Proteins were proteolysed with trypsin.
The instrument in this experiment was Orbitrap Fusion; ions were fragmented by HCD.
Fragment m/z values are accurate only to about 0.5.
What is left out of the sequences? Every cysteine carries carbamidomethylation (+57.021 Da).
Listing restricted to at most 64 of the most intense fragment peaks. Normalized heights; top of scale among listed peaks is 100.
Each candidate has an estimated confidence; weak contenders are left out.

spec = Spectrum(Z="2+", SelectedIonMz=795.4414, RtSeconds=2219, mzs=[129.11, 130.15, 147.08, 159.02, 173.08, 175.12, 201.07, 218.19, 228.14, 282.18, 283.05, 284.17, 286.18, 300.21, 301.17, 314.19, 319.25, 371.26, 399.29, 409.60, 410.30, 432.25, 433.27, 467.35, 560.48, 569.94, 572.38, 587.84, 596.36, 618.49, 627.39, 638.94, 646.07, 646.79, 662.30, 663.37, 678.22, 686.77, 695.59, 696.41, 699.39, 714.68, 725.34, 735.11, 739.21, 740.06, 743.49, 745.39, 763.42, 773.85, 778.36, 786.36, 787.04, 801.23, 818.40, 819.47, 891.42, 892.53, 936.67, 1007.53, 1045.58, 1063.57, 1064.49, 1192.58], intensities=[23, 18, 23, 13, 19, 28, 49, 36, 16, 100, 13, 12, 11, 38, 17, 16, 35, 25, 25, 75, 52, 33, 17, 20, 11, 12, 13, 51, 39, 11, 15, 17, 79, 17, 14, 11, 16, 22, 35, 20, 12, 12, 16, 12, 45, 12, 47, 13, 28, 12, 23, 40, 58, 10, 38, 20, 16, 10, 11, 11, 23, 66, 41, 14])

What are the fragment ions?
* 147.08 = y1 +K
* 218.19 = y2 +A
* 319.25 = y3 +T
* 432.25 = y4 +L
* 662.30 = y6 +TE
* 763.42 = y7 +T
* 891.42 = y8 +K
* 1063.57 = y10 +GD
* 596.36 = y11²⁺ +Q
* 646.07 = y12²⁺ +V
* 695.59 = y13²⁺ +V
* 739.21 = y14²⁺ +S
* 201.07 = b2 +LS
* 300.21 = b3 +V
* 399.29 = b4 +V
* 699.39 = b7 +QGD
* 129.11 = y1-H2O
* 745.39 = y7-H2O
* 1045.58 = y10-H2O
* 282.18 = b3-H2O
* 173.08 = a2
* 371.26 = a4
* 786.36 = precursor-H2O²⁺
* 892.53 = y8+i
* 1064.49 = y10+i

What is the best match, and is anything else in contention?
1) LSVVQGDKTTELTAK (confidence 0.99)

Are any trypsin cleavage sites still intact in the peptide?
1 missed: after K8.

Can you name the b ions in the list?
b2, b3, b4 and b7.

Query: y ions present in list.
y1, y2, y3, y4, y6, y7, y8, y10, y11, y12, y13 and y14.

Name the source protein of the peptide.
Dihydrolipoyl dehydrogenase (NS319_02825, A0A147I5J7, Sphingomonas sanguinis), residues 122 to 136 (not unique: other genes encoding it, 2).